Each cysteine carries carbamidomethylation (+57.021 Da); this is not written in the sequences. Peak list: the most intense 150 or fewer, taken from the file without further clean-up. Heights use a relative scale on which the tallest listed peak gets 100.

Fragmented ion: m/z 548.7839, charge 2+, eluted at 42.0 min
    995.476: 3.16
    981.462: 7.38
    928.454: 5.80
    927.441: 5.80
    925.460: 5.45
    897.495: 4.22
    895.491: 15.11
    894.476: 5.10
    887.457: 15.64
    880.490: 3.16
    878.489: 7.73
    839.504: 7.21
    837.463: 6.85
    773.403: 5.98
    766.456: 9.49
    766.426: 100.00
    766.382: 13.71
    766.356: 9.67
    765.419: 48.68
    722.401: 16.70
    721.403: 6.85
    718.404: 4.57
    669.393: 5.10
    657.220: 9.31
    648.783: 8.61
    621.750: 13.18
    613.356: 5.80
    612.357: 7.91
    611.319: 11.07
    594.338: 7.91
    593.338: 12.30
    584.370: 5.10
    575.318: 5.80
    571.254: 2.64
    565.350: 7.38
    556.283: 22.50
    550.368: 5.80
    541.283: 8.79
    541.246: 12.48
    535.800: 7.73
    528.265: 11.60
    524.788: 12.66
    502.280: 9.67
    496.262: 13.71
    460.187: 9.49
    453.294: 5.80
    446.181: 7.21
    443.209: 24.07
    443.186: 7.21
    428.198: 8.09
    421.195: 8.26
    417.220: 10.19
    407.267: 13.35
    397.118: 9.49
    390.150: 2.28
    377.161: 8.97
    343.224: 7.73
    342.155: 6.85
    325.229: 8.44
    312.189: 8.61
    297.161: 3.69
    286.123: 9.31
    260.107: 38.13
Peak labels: 342.155 y2 +WH; 443.209 y3 +T; 556.283 y4 +I; 766.426 y6 +PL; 837.463 y7 +A; 894.476 y8 +G; 260.107 b3 +AMG; 428.198 b5 +AP; 541.283 b6 +L
Candidate: AMGAPLITWH (prob. 0.99)
Modifications: none; Calculated monoisotopic mass: 1095.5535 Da; Explained intensity: 31%; Backbone bonds with an ion: 7 of 9; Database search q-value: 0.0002; From protein: ATP-dependent protease subunit (CCNA_01522, A0A0H3C7K1); Peptide ends: one end was not made by the enzyme

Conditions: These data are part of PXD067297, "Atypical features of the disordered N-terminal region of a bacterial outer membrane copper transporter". The sample originates from Caulobacter vibrioides NA1000. Conditions of this sample: strain: NA1000; medium: PYE. Digest: trypsin. Mass spectrometer used: timsTOF Pro.